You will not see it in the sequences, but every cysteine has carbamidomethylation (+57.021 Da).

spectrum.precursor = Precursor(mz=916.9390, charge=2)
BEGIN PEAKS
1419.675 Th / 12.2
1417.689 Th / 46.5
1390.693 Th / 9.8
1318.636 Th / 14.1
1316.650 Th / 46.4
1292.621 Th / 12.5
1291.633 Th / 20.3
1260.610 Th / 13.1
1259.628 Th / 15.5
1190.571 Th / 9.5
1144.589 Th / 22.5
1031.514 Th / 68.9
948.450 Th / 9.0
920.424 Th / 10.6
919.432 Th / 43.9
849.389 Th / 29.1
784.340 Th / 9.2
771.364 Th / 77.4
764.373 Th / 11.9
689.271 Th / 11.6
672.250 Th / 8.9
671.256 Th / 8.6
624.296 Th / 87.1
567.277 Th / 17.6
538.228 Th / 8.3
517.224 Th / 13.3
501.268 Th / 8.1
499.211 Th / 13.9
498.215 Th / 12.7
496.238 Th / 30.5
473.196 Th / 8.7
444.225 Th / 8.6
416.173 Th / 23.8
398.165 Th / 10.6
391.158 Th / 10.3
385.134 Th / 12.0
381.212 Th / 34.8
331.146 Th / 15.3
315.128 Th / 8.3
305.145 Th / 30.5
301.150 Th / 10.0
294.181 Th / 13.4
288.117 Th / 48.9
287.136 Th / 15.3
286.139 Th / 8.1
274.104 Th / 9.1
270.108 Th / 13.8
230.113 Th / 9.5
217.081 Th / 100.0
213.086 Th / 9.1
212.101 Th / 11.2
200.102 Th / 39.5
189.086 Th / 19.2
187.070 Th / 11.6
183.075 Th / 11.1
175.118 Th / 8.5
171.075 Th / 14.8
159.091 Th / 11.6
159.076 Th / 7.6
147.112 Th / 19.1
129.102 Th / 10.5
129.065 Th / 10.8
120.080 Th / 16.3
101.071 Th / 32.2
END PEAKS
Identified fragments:
ion	m/z
y(1) +K	147.112
y(2) +F	294.181
y(3) +S	381.212
y(4) +D	496.238
y(5) +A	567.277
y(6) +G	624.296
y(7) +F	771.364
y(9) +LF	1031.514
y(10) +I	1144.589
y(11) +D	1259.628
y(12) +G	1316.650
y(13) +T	1417.689
b(2) +TD	217.081
b(3) +A	288.117
b(4) +Q	416.173
b(5) +T	517.224
b(7) +GD	689.271
y(1)-H2O	129.102
y(14)-H2O^2+	764.373
b(3)-H2O	270.108
b(4)-H2O	398.165
b(5)-H2O	499.211
b(7)-H2O	671.256
b(7)-NH3	672.250
b(8)-H2O	784.340
a(2)	189.086
internal GA	129.065
internal TG	159.076
internal DA	187.070
internal AQ	200.102
internal QT-H2O	212.101
internal QT	230.113
internal TGD	274.104
internal GDI	286.139
internal QTG	287.136
internal AQT	301.150
internal DAQ	315.128
internal FGAD	391.158
imm. Q	101.071
imm. F	120.080
Proposed peptide: TDAQTGDILFFGADSFK
Probability correct: 0.99
Alternative assignments: none found
PTMs: none
Formula: C83H121N19O28
Mass error: +0.3 ppm
Explained intensity: 74%
Backbone bonds with an ion: 14 of 16
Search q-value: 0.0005
Observed mass: 1831.863 Da
Order not fixed by the main ion series: T1-D2, L9-F10

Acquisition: Peptides were generated by digestion with trypsin. Instrument for these spectra: Q Exactive HF-X.